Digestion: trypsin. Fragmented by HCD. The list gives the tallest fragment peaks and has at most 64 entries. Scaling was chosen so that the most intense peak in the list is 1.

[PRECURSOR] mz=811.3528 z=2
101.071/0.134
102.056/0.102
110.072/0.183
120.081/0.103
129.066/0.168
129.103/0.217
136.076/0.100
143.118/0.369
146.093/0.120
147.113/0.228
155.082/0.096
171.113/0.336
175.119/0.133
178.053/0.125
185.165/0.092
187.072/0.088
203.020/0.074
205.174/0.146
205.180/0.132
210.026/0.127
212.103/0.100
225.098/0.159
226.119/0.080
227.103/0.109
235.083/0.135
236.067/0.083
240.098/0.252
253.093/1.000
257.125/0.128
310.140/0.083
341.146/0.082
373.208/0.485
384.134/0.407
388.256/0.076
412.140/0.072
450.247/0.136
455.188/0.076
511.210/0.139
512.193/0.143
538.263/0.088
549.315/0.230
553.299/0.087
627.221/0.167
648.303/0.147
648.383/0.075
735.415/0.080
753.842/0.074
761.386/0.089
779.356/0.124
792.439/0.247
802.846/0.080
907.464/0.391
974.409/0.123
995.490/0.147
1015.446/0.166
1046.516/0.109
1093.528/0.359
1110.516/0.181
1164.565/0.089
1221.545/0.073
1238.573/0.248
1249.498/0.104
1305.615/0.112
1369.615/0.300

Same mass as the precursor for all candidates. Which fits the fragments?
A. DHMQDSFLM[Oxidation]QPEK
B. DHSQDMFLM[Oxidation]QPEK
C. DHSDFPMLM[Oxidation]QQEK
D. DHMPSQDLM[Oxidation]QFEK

Answer: A (DHMQDSFLM[Oxidation]QPEK).

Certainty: 0.99
Labelled peaks: Imm-Q (101.07), Imm-E (102.06), Imm-H (110.07), Imm-F (120.08), y(1)-H2O (129.10), y(1) (147.11), a(2) (225.10), internal-QP (226.12), internal-PE (227.10), b(2)-H2O (235.08), b(2) (253.09), y(3) (373.21), b(3) (384.13), b(4) (512.19), b(5) (627.22), y(5) (648.30), y(12)²⁺ (753.84), y(6) (761.39), prec-CH4SO²⁺ (779.36), prec-NH3²⁺ (802.85), b(8) (974.41), y(8) (995.49), y(9)-CH4SO (1046.52), y(9) (1110.52), y(10)-NH3 (1221.55), y(10) (1238.57), b(10) (1249.50), y(11)-CH4SO (1305.62), y(11) (1369.62)